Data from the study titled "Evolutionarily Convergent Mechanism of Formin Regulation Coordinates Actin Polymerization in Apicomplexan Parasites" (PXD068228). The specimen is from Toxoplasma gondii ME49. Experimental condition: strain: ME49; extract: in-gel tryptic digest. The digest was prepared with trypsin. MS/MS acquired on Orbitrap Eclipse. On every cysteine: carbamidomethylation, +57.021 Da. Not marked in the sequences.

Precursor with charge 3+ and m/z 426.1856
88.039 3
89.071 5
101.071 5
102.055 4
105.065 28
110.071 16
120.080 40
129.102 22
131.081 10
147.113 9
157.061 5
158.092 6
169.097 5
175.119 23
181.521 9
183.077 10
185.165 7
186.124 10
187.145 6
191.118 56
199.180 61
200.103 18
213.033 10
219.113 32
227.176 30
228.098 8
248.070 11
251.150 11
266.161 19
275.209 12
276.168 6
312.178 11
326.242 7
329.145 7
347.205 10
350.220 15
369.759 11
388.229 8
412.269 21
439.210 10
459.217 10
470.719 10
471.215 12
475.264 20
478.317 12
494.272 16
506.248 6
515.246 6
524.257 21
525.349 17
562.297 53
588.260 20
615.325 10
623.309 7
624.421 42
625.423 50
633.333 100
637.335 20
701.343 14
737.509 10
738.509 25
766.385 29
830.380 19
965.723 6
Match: SCAQELEM(ox)HR
Estimated probability: 90%
Close rivals: nothing close
PTMs: oxidation on M8
Formula: C49H81N17O19S2
Calculated mass: 1275.5336 Da
Precursor mass error: +1.1 ppm
Share of listed intensity explained: 19%
Cleavages seen: 7 of 9
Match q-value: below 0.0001
Protein: Arginine decarboxylase (TGME49_280700, A0A125YK43)
Observed mass: 1275.535 Da
Peak identities: 101.071 [immonium Q] | 102.055 [immonium E] | 110.071 [immonium H] | 158.092 [y1-17] | 175.119 [y1] | 248.070 [b2] | 312.178 [y2] | 459.217 [y3] | 470.719 [y7-18(2+)] | 471.215 [y7-17(2+)] | 515.246 [y8(2+)] | 524.257 [y4-64] | 588.260 [y4] | 701.343 [y5] | 766.385 [y6-64] | 830.380 [y6]